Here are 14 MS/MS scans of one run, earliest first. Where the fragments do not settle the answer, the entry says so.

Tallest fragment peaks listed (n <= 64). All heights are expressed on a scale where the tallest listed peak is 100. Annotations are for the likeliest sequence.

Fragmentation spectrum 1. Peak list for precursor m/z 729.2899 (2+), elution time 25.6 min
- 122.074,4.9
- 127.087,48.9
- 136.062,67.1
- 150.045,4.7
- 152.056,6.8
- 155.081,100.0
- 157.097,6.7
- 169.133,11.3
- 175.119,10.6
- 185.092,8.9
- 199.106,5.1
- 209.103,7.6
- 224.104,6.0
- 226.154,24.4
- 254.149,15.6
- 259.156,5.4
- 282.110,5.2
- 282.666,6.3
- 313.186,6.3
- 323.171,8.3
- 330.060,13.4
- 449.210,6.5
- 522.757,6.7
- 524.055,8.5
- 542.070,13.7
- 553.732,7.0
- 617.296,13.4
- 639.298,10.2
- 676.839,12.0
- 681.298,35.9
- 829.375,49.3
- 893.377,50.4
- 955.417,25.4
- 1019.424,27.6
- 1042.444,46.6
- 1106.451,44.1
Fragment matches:
| m/z | ion |
|---|---|
| 175.119 | y1 +R |
| 681.298 | y6 |
| 893.377 | y8 +PD |
| 155.081 | b2 +GP |
| 254.149 | b3 +V |
| 617.296 | y6-CH4SO |
| 829.375 | y8-CH4SO |
| 1019.424 | y10-H3PO4 |
| 1106.451 | y11-H3PO4 |
| 553.732 | y11-H3PO4(2+) |
| 323.171 | b4-H2O |
| 127.087 | a2 |
| 226.154 | a3 |
Peptide matches:
1. GPVSGS(ph)PDSM(ox)NASR 90%
Mods: phosphorylation on S6 and oxidation on M10
Source protein: Inhibitor of nuclear factor kappa-B kinase subunit beta (IKBKB, O14920)

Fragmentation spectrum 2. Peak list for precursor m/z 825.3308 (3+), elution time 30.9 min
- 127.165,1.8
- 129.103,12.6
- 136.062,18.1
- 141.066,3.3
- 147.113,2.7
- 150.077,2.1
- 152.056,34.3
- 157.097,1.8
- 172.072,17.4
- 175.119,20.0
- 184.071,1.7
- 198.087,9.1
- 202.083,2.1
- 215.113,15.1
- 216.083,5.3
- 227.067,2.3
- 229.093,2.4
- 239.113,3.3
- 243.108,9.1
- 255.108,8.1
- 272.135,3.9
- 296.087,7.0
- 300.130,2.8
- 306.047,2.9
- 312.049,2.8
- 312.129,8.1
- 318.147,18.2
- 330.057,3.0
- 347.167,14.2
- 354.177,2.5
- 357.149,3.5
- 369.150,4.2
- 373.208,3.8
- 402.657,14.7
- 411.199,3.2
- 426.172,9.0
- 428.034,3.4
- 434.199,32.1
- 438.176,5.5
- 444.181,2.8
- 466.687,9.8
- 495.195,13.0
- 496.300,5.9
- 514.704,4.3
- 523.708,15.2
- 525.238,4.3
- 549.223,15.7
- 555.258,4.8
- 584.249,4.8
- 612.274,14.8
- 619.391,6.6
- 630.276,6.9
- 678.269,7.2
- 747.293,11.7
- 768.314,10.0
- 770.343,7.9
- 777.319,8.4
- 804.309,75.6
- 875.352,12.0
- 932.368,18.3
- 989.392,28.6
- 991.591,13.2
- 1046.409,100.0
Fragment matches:
| m/z | ion |
|---|---|
| 175.119 | y1 +R |
| 347.167 | y3 +GD |
| 434.199 | y4 +S |
| 549.223 | y5 +D |
| 678.269 | y6 +E |
| 768.314 | y28(3+) |
| 172.072 | b3 +GGG |
| 243.108 | b4 +A |
| 300.130 | b5 +G |
| 357.149 | b6 +G |
| 444.181 | b7 +S |
| 272.135 | y2-H2O |
| 747.293 | y7-H3PO4 |
| 804.309 | y8-H3PO4 |
| 402.657 | y8-H3PO4(2+) |
| 875.352 | y9-H3PO4 |
| 438.176 | y9-H3PO4(2+) |
| 932.368 | y10-H3PO4 |
| 466.687 | y10-H3PO4(2+) |
| 989.392 | y11-H3PO4 |
| 495.195 | y11-H3PO4(2+) |
| 1046.409 | y12-H3PO4 |
| 523.708 | y12-H3PO4(2+) |
| 426.172 | b7-H2O |
| 612.274 | b9-H2O |
| 770.343 | b11-H2O |
| 215.113 | a4 |
| 129.103 | VG-CO internal |
| 157.097 | VG internal |
| 184.071 | GGS-H2O internal |
| 202.083 | GGS internal |
| 229.093 | GGGG internal |
Peptide matches:
1. GGGAGGSSVGTGGGGTGGVGGGAGS(ph)EDSGDR 99%
Mods: phosphorylation on S25
Source protein: E3 ubiquitin-protein ligase RING1 (RING1, Q06587)

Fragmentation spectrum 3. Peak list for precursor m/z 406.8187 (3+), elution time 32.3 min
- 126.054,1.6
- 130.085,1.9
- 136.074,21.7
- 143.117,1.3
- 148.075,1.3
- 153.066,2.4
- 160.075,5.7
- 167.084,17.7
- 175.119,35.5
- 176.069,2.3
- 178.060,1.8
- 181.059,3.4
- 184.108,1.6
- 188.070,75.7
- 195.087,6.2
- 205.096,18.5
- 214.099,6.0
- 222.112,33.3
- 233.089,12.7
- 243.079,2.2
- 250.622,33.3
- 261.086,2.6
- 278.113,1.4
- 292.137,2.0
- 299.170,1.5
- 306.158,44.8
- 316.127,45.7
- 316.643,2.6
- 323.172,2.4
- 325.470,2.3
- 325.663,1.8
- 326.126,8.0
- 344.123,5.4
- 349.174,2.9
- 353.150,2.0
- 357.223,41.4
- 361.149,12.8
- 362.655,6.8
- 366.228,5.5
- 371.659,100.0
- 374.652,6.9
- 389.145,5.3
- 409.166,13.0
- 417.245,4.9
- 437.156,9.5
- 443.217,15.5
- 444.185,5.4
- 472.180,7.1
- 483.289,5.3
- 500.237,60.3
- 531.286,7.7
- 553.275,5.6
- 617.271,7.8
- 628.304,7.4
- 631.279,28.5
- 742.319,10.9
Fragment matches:
| m/z | ion |
|---|---|
| 175.119 | y1 +R |
| 306.158 | y2 +M |
| 443.217 | y3 +H |
| 222.112 | y3(2+) |
| 500.237 | y4 +G |
| 250.622 | y4(2+) |
| 631.279 | y5 +M |
| 371.659 | y6-NH3(2+) |
| 195.087 | GH internal |
| 326.126 | MGH internal |
| 136.074 | imm Y |
Peptide matches:
1. ES(ph)YQMGHMR 90%
2. ESY(ph)QMGHMR 10%
Mods: phosphorylation on S2
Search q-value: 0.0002
Source protein: Disintegrin and metalloproteinase domain-containing protein 10 (ADAM10, O14672)

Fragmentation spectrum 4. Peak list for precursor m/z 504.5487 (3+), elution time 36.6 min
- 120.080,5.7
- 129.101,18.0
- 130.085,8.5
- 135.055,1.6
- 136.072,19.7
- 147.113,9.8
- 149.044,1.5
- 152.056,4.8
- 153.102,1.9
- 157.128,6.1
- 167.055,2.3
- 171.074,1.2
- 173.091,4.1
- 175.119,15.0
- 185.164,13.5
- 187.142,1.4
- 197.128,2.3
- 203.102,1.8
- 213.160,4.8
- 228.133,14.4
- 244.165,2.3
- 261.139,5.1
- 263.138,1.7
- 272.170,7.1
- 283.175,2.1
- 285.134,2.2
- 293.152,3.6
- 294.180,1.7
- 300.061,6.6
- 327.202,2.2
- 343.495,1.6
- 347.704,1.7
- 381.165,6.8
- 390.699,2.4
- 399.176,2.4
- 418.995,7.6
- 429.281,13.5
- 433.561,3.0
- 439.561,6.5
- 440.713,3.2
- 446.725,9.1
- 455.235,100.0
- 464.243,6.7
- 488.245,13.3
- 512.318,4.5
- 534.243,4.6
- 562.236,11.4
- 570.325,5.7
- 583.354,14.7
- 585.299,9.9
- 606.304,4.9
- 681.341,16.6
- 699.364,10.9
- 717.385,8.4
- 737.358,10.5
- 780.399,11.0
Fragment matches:
| m/z | ion |
|---|---|
| 175.119 | y1 +R |
| 488.245 | y4 +PSE |
| 585.299 | y5 +P |
| 293.152 | y5(2+) |
| 285.134 | b2 +HF |
| 399.176 | b3 +N |
| 562.236 | b4 +Y |
| 381.165 | b3-H2O |
| 534.243 | a4 |
| 120.080 | imm F |
Peptide matches:
1. HFNYPST(ph)PPSER 55%
2. HFNYPS(ph)TPPSER 45%
Source protein: Fanconi anemia group J protein (BRIP1, Q9BX63)

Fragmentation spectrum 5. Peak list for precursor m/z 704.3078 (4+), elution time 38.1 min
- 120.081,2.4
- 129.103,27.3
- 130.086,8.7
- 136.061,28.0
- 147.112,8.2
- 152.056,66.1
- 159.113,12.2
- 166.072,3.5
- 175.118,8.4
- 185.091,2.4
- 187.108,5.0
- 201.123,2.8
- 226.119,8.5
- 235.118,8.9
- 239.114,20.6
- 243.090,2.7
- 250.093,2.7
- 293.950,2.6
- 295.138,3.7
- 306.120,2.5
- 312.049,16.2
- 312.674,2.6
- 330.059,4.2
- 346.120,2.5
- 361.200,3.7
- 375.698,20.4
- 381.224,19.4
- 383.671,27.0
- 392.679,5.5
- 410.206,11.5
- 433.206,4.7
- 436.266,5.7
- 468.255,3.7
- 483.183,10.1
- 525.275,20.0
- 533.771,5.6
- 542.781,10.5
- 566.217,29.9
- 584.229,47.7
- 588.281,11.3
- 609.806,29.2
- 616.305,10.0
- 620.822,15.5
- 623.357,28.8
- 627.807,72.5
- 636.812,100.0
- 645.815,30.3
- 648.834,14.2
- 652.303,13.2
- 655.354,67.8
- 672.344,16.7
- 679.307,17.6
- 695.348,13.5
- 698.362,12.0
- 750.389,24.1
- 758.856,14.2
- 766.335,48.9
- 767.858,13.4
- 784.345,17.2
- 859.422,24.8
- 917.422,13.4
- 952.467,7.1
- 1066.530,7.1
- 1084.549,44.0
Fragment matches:
| m/z | ion |
|---|---|
| 147.112 | y1 +K |
| 381.224 | y3 +PH |
| 468.255 | y4 +S |
| 525.275 | y5 +G |
| 750.389 | y7 +PQ |
| 375.698 | y7(2+) |
| 239.114 | b2 +HT |
| 483.183 | b4 +ED |
| 584.229 | b5 +T |
| 784.345 | b7 +IS |
| 392.679 | b7(2+) |
| 129.103 | y1-H2O |
| 130.086 | y1-NH3 |
| 226.119 | y4-NH3(2+) |
| 410.206 | y8-H3PO4(2+) |
| 1084.549 | y11-H3PO4 |
| 542.781 | y11-H3PO4(2+) |
| 917.422 | y18-H3PO4(2+) |
| 566.217 | b5-H2O |
| 679.307 | b6-H2O |
| 766.335 | b7-H2O |
| 383.671 | b7-H2O(2+) |
| 433.206 | b8-H2O(2+) |
| 767.858 | b15-H3PO4(2+) |
Peptide matches:
1. HTEDTISVASSLHSS(ph)PPAS(ph)PQGSPHK 45%
2. HTEDTISVAS(ph)SLHSSPPAS(ph)PQGSPHK 25%
3. HTEDTISVASS(ph)LHSSPPAS(ph)PQGSPHK 10%
4. HTEDTISVASSLHS(ph)SPPAS(ph)PQGSPHK 5%
5. anything else 15%
Source protein: Rap guanine nucleotide exchange factor 6 (RAPGEF6, Q8TEU7)

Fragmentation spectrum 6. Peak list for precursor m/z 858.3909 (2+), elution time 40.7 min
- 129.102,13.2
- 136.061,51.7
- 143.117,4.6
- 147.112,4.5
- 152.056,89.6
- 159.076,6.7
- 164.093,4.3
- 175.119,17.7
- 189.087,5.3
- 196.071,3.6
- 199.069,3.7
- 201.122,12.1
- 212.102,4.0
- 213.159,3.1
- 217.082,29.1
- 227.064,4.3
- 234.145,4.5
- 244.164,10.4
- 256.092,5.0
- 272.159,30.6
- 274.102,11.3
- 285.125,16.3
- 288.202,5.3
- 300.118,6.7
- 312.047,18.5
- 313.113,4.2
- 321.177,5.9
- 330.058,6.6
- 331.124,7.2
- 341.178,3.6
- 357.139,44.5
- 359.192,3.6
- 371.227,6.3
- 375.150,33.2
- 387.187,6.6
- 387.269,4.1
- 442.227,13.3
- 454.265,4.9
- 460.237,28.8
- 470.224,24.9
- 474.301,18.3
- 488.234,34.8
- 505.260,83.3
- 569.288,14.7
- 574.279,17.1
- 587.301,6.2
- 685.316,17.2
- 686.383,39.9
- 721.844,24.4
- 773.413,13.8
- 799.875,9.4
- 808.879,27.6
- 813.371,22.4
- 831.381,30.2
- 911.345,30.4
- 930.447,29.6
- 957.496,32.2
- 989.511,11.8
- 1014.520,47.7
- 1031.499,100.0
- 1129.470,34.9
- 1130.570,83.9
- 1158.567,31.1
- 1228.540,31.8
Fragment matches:
| m/z | ion |
|---|---|
| 147.112 | y1 +K |
| 234.145 | y2 +S |
| 321.177 | y3 +S |
| 505.260 | y5 +PS |
| 1129.470 | y10 |
| 1228.540 | y11 +V |
| 217.082 | b2 +TD |
| 375.150 | b4 +TG |
| 488.234 | b5 +I |
| 587.301 | b6 +V |
| 129.102 | y1-H2O |
| 574.279 | y6-H3PO4 |
| 831.381 | y8-H3PO4 |
| 911.345 | y8-H2O |
| 930.447 | y9-H3PO4 |
| 1031.499 | y10-H3PO4 |
| 1130.570 | y11-H3PO4 |
| 199.069 | b2-H2O |
| 300.118 | b3-H2O |
| 357.139 | b4-H2O |
| 470.224 | b5-H2O |
| 569.288 | b6-H2O |
| 189.087 | a2 |
| 460.237 | a5 |
| 159.076 | TG internal |
| 201.122 | VT internal |
| 213.159 | IV internal |
| 256.092 | DTG-H2O internal |
| 272.159 | TGI internal |
| 274.102 | DTG internal |
| 371.227 | TGIV internal |
| 387.187 | DTGI internal |
Peptide matches:
1. TDTGIVTVEQS(ph)PSSSK 99%
Mods: phosphorylation on S11
Source protein: Biorientation of chromosomes in cell division protein 1-like 1 (BOD1L1, Q8NFC6)

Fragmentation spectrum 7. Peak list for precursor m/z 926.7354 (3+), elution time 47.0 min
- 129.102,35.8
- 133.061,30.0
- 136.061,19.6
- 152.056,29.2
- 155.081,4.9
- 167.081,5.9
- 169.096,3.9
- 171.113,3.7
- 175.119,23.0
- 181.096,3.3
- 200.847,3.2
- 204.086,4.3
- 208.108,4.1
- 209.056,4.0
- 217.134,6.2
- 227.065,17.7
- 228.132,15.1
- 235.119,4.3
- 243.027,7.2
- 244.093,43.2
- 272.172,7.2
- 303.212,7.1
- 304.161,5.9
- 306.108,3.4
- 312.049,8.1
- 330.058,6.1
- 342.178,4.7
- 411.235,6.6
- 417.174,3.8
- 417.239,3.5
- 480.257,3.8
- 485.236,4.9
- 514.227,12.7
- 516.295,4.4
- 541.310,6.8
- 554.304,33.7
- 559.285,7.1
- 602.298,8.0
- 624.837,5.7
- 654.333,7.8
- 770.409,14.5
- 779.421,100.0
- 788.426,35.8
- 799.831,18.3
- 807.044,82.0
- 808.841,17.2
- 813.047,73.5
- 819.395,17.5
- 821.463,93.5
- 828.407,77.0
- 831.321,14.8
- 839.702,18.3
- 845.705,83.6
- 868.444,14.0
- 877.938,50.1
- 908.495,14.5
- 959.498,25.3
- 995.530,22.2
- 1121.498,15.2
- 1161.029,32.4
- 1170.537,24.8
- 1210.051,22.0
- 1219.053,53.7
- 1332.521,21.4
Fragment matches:
| m/z | ion |
|---|---|
| 175.119 | y1 +R |
| 304.161 | y2 +E |
| 554.304 | y4 +HL |
| 821.463 | y7 +PGI |
| 411.235 | y7(2+) |
| 908.495 | y8 +S |
| 995.530 | y9 +S |
| 845.705 | y23(3+) |
| 244.093 | b2 +DQ |
| 1170.537 | y22-H3PO4(2+) |
| 227.065 | b2-NH3 |
| 342.178 | PPF internal |
| 417.174 | PFGD internal |
| 514.227 | PPFGD internal |
Peptide matches:
1. DQPPFGDS(ph)DDSVEADKSSPGIHLER 45%
2. DQPPFGDSDDSVEADKS(ph)SPGIHLER 30%
3. DQPPFGDSDDS(ph)VEADKSSPGIHLER 15%
4. anything else 10%
Source protein: Mediator of DNA damage checkpoint protein 1 (MDC1, Q14676)

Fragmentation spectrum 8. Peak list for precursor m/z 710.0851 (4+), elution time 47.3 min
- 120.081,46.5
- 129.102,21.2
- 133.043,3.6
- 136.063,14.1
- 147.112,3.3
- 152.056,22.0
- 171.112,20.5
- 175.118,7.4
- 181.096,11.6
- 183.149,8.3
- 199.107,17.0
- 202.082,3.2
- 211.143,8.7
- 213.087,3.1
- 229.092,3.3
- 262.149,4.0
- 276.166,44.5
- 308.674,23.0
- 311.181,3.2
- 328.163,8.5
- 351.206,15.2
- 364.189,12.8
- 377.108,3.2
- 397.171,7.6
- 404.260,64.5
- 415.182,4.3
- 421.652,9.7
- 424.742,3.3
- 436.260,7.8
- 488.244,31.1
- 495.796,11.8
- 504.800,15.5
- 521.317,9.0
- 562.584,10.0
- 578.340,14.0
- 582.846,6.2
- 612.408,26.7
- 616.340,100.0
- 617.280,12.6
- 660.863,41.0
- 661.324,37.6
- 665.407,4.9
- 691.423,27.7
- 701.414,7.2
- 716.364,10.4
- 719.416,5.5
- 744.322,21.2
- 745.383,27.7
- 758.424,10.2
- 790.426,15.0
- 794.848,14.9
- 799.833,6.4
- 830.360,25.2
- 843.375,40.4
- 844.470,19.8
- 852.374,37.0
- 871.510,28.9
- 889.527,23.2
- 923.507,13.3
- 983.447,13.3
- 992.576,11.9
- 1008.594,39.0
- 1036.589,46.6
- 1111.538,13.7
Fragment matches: no assignments
Peptide matches: no reliable match

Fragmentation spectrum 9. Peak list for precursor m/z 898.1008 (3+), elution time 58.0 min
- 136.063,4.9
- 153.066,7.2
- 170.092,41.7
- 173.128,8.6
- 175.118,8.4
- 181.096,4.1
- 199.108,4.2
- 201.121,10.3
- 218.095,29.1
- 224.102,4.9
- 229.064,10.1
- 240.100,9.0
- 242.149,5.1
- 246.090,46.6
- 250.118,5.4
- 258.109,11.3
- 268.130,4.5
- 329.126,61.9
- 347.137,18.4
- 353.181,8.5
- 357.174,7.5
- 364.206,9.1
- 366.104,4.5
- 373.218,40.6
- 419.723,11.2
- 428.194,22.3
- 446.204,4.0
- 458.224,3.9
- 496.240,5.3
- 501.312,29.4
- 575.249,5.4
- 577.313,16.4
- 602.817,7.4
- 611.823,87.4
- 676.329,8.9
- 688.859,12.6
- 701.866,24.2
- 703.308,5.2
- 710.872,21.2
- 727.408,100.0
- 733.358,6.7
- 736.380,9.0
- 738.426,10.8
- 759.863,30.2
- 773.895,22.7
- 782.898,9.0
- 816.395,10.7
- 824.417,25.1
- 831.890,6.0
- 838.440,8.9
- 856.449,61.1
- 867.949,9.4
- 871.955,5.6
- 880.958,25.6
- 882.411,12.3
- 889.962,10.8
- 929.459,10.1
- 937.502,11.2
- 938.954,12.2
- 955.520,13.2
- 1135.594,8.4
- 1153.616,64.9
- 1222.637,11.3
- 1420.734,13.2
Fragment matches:
| m/z | ion |
|---|---|
| 175.118 | y1 +R |
| 373.218 | y3 +PT |
| 501.312 | y4 +K |
| 727.408 | y6 +PE |
| 364.206 | y6(2+) |
| 856.449 | y7 +E |
| 955.520 | y8 +V |
| 1153.616 | y10 +PT |
| 577.313 | y10(2+) |
| 759.863 | y13(2+) +PTS(ph) |
| 831.890 | y15(2+) +GS |
| 882.411 | y16(2+) +T |
| 938.954 | y17(2+) +L |
| 246.090 | b2 +NM |
| 347.137 | b3 +T |
| 446.204 | b4 +V |
| 575.249 | b5 +E |
| 703.308 | b6 +Q |
| 816.395 | b7 +L |
| 838.440 | y7-H2O |
| 419.723 | y7-H2O(2+) |
| 937.502 | y8-H2O |
| 1222.637 | y11-H3PO4 |
| 611.823 | y11-H3PO4(2+) |
| 1420.734 | y13-H3PO4 |
| 710.872 | y13-H3PO4(2+) |
| 782.898 | y15-H3PO4(2+) |
| 889.962 | y17-H3PO4(2+) |
| 229.064 | b2-NH3 |
| 329.126 | b3-H2O |
| 428.194 | b4-H2O |
| 218.095 | a2 |
| 173.128 | TV-CO internal |
| 181.096 | PT-H2O internal |
| 199.108 | PT internal |
| 201.121 | TV internal |
| 242.149 | QL internal |
| 258.109 | EQ internal |
| 357.174 | VEQ internal |
| 366.104 | PTS(ph) internal |
| 458.224 | TVEQ internal |
Peptide matches:
1. NMTVEQLLTGSPTS(ph)PTVEPEKPTR 98%
Mods: phosphorylation on S14
Source protein: (E3-independent) E2 ubiquitin-conjugating enzyme (UBE2O, Q9C0C9)

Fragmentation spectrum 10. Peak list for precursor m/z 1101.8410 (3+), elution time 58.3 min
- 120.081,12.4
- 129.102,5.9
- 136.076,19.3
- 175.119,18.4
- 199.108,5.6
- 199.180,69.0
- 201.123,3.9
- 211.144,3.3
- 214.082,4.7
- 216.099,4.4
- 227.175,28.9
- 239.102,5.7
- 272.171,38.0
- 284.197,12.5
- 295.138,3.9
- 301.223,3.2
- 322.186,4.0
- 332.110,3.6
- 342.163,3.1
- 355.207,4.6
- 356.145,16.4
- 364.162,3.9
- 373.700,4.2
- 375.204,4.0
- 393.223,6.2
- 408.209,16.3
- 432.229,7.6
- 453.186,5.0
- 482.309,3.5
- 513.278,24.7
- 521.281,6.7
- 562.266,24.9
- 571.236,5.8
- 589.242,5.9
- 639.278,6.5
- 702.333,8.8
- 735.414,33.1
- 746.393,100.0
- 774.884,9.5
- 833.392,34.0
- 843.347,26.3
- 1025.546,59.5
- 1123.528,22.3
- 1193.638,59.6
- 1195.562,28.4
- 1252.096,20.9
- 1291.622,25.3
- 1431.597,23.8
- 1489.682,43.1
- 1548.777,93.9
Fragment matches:
| m/z | ion |
|---|---|
| 175.119 | y1 +R |
| 322.186 | y2 +F |
| 393.223 | y3 +A |
| 521.281 | y4 +Q |
| 746.393 | y6 +PQ |
| 373.700 | y6(2+) |
| 1123.528 | y9 +PLS(ph) |
| 562.266 | y9(2+) |
| 1291.622 | y11 +PA |
| 227.175 | b2 +LL |
| 284.197 | b3 +G |
| 702.333 | b7 |
| 408.209 | y7-H3PO4(2+) |
| 1025.546 | y9-H3PO4 |
| 513.278 | y9-H3PO4(2+) |
| 1193.638 | y11-H3PO4 |
| 1548.777 | y14-H3PO4 |
| 774.884 | y14-H3PO4(2+) |
| 199.180 | a2 |
| 201.123 | LS internal |
| 211.144 | LP internal |
| 332.110 | SED internal |
| 356.145 | PEE internal |
| 120.081 | imm F |
Peptide matches:
1. LLGSSEDLSSDSESHLPEEPAPLS(ph)PQQAFR 90%
Mods: phosphorylation on S24
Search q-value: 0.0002
Source protein: TBC1 domain family member 1 (TBC1D1, Q86TI0)

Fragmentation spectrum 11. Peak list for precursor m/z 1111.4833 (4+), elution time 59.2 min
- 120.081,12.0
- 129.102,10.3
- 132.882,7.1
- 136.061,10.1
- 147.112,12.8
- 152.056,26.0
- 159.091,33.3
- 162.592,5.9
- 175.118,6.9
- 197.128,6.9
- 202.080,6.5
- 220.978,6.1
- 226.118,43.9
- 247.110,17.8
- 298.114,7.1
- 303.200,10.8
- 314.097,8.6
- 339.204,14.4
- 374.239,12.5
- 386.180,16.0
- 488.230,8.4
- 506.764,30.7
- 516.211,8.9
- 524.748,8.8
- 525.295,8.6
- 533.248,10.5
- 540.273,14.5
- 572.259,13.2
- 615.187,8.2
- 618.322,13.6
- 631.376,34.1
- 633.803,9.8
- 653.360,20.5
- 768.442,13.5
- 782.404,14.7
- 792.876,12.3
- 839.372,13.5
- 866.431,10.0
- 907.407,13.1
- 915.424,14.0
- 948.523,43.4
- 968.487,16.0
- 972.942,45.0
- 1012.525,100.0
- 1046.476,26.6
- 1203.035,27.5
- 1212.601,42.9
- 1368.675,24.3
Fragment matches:
| m/z | ion |
|---|---|
| 147.112 | y1 +K |
| 303.200 | y3 +GV |
| 374.239 | y4 +A |
| 631.376 | y7 +GSL |
| 768.442 | y8 +H |
| 1012.525 | y10 +PM(ox) |
| 506.764 | y10(2+) |
| 1212.601 | y12 +AE |
| 1368.675 | y14 +GV |
| 792.876 | y16(2+) +TD |
| 915.424 | y18(2+) +NM |
| 972.942 | y19(2+) +D |
| 1046.476 | y20(2+) +F |
| 540.273 | b5 |
| 653.360 | b6 +I |
| 782.404 | b7 +E |
| 968.487 | b8 +W |
| 129.102 | y1-H2O |
| 948.523 | y10-CH4SO |
| 202.080 | SN internal |
| 226.118 | PQ internal |
| 339.204 | PQI internal |
| 120.081 | imm F |
| 159.091 | imm W |
Peptide matches:
1. LSNPQIEWQNS(ph)TIDSEDGEQFDNMTDGVAEPM(ox)HGSLAGVK 35%
2. LSNPQIEWQNSTIDS(ph)EDGEQFDNMTDGVAEPM(ox)HGSLAGVK 35%
3. LSNPQIEWQNST(ph)IDSEDGEQFDNMTDGVAEPM(ox)HGSLAGVK 20%
Source protein: Activity-dependent neuroprotector homeobox protein (ADNP, Q9H2P0)

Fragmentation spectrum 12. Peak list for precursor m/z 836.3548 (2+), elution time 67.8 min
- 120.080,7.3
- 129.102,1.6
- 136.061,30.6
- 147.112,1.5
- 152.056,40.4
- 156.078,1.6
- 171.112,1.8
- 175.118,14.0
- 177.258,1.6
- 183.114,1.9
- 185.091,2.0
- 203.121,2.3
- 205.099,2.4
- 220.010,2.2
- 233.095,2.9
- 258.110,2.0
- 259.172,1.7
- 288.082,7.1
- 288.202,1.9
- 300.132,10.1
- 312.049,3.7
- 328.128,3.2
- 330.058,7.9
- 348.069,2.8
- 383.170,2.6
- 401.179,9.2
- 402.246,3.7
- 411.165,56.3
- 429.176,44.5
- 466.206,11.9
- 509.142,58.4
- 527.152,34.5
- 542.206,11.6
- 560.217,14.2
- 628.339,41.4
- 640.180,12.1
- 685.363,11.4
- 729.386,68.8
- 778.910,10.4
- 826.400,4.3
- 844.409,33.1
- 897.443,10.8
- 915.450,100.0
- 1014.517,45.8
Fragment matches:
| m/z | ion |
|---|---|
| 175.118 | y1 +R |
| 288.202 | y2 +L |
| 402.246 | y3 +N |
| 628.339 | y5 +PE |
| 729.386 | y6 +T |
| 844.409 | y7 +D |
| 915.450 | y8 +A |
| 1014.517 | y9 +V |
| 527.152 | b4 |
| 826.400 | y7-H2O |
| 897.443 | y8-H2O |
| 328.128 | b3-H3PO4 |
| 429.176 | b4-H3PO4 |
| 509.142 | b4-H2O |
| 560.217 | b5-H3PO4 |
| 640.180 | b5-H2O |
| 171.112 | VA internal |
| 205.099 | TM-CO internal |
| 233.095 | TM internal |
| 120.080 | imm F |
Peptide matches:
1. (pyro)-QS(ph)FTMVADTPENLR 90%
2. (pyro)-QSFT(ph)MVADTPENLR 10%
Mods: cyclisation to pyroglutamate on the N-terminus and phosphorylation on S2
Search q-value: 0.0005
Source protein: LIM and SH3 domain protein 1 (LASP1, Q14847)

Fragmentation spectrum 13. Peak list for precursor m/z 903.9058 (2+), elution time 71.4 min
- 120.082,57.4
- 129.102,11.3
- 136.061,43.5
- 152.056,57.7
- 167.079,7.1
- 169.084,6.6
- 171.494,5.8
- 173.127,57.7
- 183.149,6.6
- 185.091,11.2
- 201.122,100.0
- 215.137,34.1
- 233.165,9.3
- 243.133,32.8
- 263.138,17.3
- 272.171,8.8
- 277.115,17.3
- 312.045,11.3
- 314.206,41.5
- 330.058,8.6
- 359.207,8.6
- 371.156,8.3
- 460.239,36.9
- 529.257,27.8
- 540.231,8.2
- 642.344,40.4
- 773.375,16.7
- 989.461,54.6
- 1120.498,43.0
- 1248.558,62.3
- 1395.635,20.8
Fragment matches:
| m/z | ion |
|---|---|
| 460.239 | y4 |
| 201.122 | b2 +SL |
| 314.206 | b3 +L |
| 129.102 | y1-H2O |
| 529.257 | y5-H3PO4 |
| 642.344 | y6-H3PO4 |
| 773.375 | y7-H3PO4 |
| 989.461 | y9-H3PO4 |
| 1120.498 | y10-H3PO4 |
| 1248.558 | y12-H3PO4 |
| 1395.635 | y13-H3PO4 |
| 173.127 | a2 |
| 185.091 | PS internal |
| 120.082 | imm F |
Peptide matches:
1. SLLFGAMSEMIS(ph)PSEK 99%
Mods: phosphorylation on S12
Source protein: Treslin (TICRR, Q7Z2Z1)

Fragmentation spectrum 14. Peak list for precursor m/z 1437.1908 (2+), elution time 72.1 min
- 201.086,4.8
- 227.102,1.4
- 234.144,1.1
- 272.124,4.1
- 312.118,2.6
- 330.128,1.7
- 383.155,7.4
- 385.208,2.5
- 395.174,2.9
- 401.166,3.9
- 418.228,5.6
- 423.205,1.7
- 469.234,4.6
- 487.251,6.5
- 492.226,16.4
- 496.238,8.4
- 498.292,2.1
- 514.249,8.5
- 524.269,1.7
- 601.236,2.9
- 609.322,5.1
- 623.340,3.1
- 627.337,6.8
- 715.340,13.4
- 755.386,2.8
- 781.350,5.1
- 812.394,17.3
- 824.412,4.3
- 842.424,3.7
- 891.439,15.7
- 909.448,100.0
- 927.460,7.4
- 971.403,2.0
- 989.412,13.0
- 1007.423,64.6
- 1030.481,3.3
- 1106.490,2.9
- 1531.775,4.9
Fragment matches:
| m/z | ion |
|---|---|
| 234.144 | y2 +SK |
| 418.228 | y4 +PS |
| 1007.423 | y9 |
| 1106.490 | y10 +V |
| 201.086 | b2 +EA |
| 330.128 | b3 +E |
| 401.166 | b4 +A |
| 514.249 | b5 +L |
| 627.337 | b6 +L |
| 755.386 | b7 +Q |
| 842.424 | b8 +S |
| 1030.481 | b10 +MG |
| 487.251 | y5-H3PO4 |
| 715.340 | y7-H3PO4 |
| 812.394 | y8-H3PO4 |
| 909.448 | y9-H3PO4 |
| 989.412 | y9-H2O |
| 1531.775 | y15-H3PO4 |
| 312.118 | b3-H2O |
| 383.155 | b4-H2O |
| 496.238 | b5-H2O |
| 609.322 | b6-H2O |
| 824.412 | b8-H2O |
| 227.102 | PE internal |
| 272.124 | AEA internal |
| 385.208 | AEAL internal |
| 423.205 | PPPM internal |
| 524.269 | PESPI internal |
| 623.340 | PESPIV internal |
Peptide matches:
1. EAEALLQSMGLTPESPIVPPPMS(ph)PSSK 98%
Mods: phosphorylation on S23
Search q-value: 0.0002
Source protein: Isoform 2B of Cytoplasmic dynein 1 intermediate chain 2 (DYNC1I2, Q13409-2)

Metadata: Taxon: Homo sapiens. The sample: material: cancer cell line. The proteins had been digested by trypsin. The peptides were measured on Q Exactive Plus.